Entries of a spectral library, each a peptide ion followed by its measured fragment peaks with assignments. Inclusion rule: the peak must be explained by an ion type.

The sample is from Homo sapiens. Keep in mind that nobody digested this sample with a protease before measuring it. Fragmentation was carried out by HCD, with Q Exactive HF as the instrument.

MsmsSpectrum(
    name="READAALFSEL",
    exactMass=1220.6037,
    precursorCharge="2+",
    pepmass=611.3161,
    mz=np.array([86.098, 102.056, 112.088, 120.082, 132.103, 157.135, 173.094, 185.130, 189.089, 199.073, 201.089, 207.115, 217.084, 217.099, 233.165, 235.110, 243.136, 261.147, 261.161, 307.651, 330.167, 346.143, 348.178, 364.154, 364.193, 472.218, 481.243, 495.249, 536.761, 543.257, 586.300, 614.295, 699.384, 727.379, 846.453, 874.449, 933.484, 943.470, 961.483, 1062.528, 1090.526]),
    intensity=np.array([81, 28, 2, 100, 26, 2, 3, 2, 24, 10, 3, 4, 51, 16, 2, 6, 36, 5, 2, 5, 3, 9, 5, 2, 6, 13, 4, 2, 3, 5, 5, 57, 19, 79, 17, 24, 4, 14, 10, 3, 9]),
    label=["imm(L/I)", "imm(E)", "imm(R-NH3)", "imm(F)", "y1", "int AL-CO", "int EA-CO", "int AL", "int SE-CO", "int SE-H2O", "int EA", "int FS-CO", "int SE", "int FS-H2O", "int LF-CO", "int FS", "y2-H2O", "y2", "int LF", "b6++", "y3-H2O", "int FSE-H2O", "y3", "int FSE", "b7++", "b4", "b9++", "y4", "b10-H2O++", "b5", "a6", "b6", "a7", "b7", "a8", "b8", "a9", "b9-H2O", "b9", "a10", "b10"]
)
P(correct): 0.99

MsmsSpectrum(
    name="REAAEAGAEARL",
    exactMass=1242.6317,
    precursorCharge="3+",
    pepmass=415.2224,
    mz=np.array([86.098, 102.056, 112.088, 132.103, 235.642, 258.111, 271.178, 279.140, 280.166, 286.153, 288.205, 357.191, 359.243, 400.235, 428.229, 470.276, 488.287, 529.278, 557.272, 559.324, 600.316, 616.346, 628.310, 667.319, 685.331, 687.384]),
    intensity=np.array([50, 50, 5, 12, 6, 5, 7, 6, 5, 8, 6, 24, 55, 13, 54, 8, 65, 21, 100, 23, 8, 58, 13, 5, 29, 15]),
    label=["imm(L/I)", "imm(E)", "imm(R-NH3)", "y1", "y4-H2O++", "int EAG", "y2-NH3", "b5++", "y5++", "b2", "y2", "b3", "y3", "a4", "b4", "y4-H2O", "y4", "a5", "b5", "y5", "a6", "y6", "b6", "b7-H2O", "b7", "y7"]
)
P(correct): 0.99

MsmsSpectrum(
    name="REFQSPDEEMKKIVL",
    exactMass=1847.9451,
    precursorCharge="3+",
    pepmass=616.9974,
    mz=np.array([132.103, 185.094, 213.089, 213.162, 231.172, 242.187, 257.199, 260.145, 281.145, 286.153, 300.122, 315.655, 324.661, 341.256, 342.132, 370.283, 388.239, 421.765, 433.223, 469.354, 471.173, 472.352, 486.285, 495.291, 501.324, 533.287, 561.283, 600.447, 601.331, 611.319, 620.320, 630.300, 631.293, 648.315, 731.489, 744.360, 744.858, 753.361, 800.901, 809.904, 859.433, 859.942, 860.392, 989.434, 1118.484, 1249.523, 1377.623]),
    intensity=np.array([38, 8, 36, 9, 33, 5, 9, 13, 13, 11, 9, 7, 7, 5, 15, 6, 5, 8, 27, 11, 6, 11, 9, 6, 7, 9, 64, 11, 8, 5, 32, 20, 9, 100, 10, 8, 12, 29, 16, 31, 9, 14, 49, 20, 23, 16, 7]),
    label=["y1", "int SP", "int PD", "y2-H2O", "y2", "int KI", "int KK", "int MK", "b4++", "b2", "int SPD", "b5-H2O++", "b5++", "int KIV", "int PDE", "int KKI", "int MKK", "y7-H2O++", "b3", "int KKIV", "int PDEE", "y4", "y8-H2O++", "y8++", "int MKKI", "a4", "b4", "y5", "y10++", "parent-NH3+++", "a5", "b5-H2O", "b5-NH3", "b5", "y6", "b12-H2O++", "b12-NH3++", "b12++", "b13-H2O++", "b13++", "b14++", "b14++ isotope", "b7", "b8", "b9", "b10", "b11"]
)
P(correct): 0.99

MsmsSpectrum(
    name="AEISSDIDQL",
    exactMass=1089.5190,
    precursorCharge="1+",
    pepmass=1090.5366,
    mz=np.array([86.098, 101.072, 173.094, 201.089, 242.152, 260.163, 270.147, 272.090, 286.179, 288.158, 290.101, 298.142, 314.174, 316.153, 344.148, 357.180, 373.211, 375.190, 401.207, 403.186, 431.181, 470.228, 470.266, 472.208, 488.238, 488.276, 575.271, 585.256, 603.266, 688.357, 698.341, 716.350, 759.356, 831.381]),
    intensity=np.array([84, 8, 8, 92, 23, 28, 9, 17, 12, 6, 51, 9, 73, 14, 17, 24, 5, 48, 51, 100, 19, 14, 7, 9, 8, 15, 6, 57, 93, 13, 10, 17, 7, 12]),
    label=["imm(L/I)", "imm(Q)", "a2", "b2", "y2-H2O", "y2", "int ISS-H2O", "int SSD-H2O", "a3", "int ISS", "int SSD", "int SDI-H2O", "b3", "int SDI", "int DID", "y3-H2O", "a4", "y3", "b4", "int ISSD", "int SDID", "b5-H2O", "y4-H2O", "int DIDQ", "b5", "y4", "a6", "b6-H2O", "b6", "a7", "b7-H2O", "b7", "y7-H2O", "b8"]
)
P(correct): 0.99

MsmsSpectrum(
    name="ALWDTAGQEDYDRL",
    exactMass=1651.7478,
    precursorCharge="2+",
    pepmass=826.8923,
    mz=np.array([136.077, 145.099, 155.083, 157.135, 159.093, 173.094, 185.130, 186.089, 217.084, 270.111, 272.178, 274.122, 288.122, 288.205, 300.173, 302.116, 371.212, 385.154, 403.166, 403.233, 415.201, 474.203, 486.238, 516.248, 566.298, 569.276, 575.266, 587.287, 640.316, 658.324, 681.325, 725.820, 726.314, 734.827, 792.362, 810.369, 921.405, 938.429, 978.426, 995.451, 1066.488, 1167.537, 1264.560, 1265.548, 1282.565, 1450.628, 1468.649]),
    intensity=np.array([3, 2, 2, 33, 100, 5, 18, 2, 3, 4, 3, 2, 4, 19, 3, 23, 5, 6, 10, 6, 5, 2, 5, 2, 18, 2, 2, 4, 2, 3, 16, 2, 4, 2, 2, 17, 3, 10, 3, 68, 37, 30, 5, 5, 35, 3, 10]),
    label=["imm(Y)", "int TA-CO", "int TA-H2O", "a2", "imm(W)", "int TA", "b2", "int GQ", "int DT", "int DTA-H2O", "int LW-CO", "int WD-CO", "int DTA", "y2", "int LW", "int WD", "b3", "int WDT-H2O", "int WDT", "y3", "int LWD", "int WDTA", "b4", "int LWDT", "y4", "b5-H2O", "y10-H2O++", "b5", "b6-H2O", "b6", "y5", "y12-H2O++", "y12-NH3++", "y12++", "y6-H2O", "y6", "y7-NH3", "y7", "y8-NH3", "y8", "y9", "y10", "y11-H2O", "y11-NH3", "y11", "y12-H2O", "y12"]
)
P(correct): 0.99